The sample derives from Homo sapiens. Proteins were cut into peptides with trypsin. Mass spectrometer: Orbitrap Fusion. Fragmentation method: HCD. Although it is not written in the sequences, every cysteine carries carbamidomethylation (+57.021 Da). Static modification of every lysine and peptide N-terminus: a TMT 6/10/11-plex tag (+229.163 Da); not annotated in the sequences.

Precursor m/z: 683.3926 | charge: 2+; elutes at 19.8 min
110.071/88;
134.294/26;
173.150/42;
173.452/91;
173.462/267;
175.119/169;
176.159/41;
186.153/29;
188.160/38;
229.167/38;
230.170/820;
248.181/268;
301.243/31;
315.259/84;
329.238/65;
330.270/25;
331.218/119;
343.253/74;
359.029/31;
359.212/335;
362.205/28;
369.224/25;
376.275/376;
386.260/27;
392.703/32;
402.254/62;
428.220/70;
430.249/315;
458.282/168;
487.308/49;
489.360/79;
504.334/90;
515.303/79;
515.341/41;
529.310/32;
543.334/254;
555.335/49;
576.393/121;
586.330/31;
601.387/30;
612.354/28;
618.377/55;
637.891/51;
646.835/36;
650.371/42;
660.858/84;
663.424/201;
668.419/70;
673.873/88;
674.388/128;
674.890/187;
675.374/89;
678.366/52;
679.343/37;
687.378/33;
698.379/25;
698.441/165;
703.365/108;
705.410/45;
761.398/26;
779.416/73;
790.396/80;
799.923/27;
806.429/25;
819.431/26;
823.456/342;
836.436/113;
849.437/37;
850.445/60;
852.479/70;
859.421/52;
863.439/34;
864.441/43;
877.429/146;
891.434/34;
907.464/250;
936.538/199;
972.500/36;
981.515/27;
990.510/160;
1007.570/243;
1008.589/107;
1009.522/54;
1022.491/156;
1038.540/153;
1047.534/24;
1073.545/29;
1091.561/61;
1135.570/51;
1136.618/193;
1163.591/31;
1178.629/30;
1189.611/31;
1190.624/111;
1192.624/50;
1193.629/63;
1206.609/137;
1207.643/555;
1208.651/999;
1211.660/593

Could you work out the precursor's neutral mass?
Mass (neutral) 1364.771 Da, computed as (m/z − 1.00728) × 2.

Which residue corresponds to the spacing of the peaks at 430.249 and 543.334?
The step is 113.085; leucine or isoleucine (L/I) has residue mass 113.084 and matches it.

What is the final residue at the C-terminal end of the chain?
The residue is lysine (K).

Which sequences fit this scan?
{"EAICSSLK": "99%"}

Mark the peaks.
230.170: cleaved tag
331.218: a1
359.212: b1
376.275: y1
402.254: a2
430.249: b2
489.360: y2
515.341: a3
543.334: b3
576.393: y3
663.424: y4
674.388: parent-H2O++
674.890: parent-H2O++ 13C
675.374: a4
703.365: b4
790.396: b5
806.429: y5-NH3
823.456: y5
849.437: a6
859.421: b6-H2O
877.429: b6
936.538: y6
972.500: b7-H2O
990.510: b7
1007.570: y7
Further peaks fit a co-eluting peptide: VGEFSGANK, 2+, precursor 683.89. Ions: b2 386.260, b3 515.303, y4 618.377, y5 705.410, y6 852.479, y7 981.515, y8 1038.540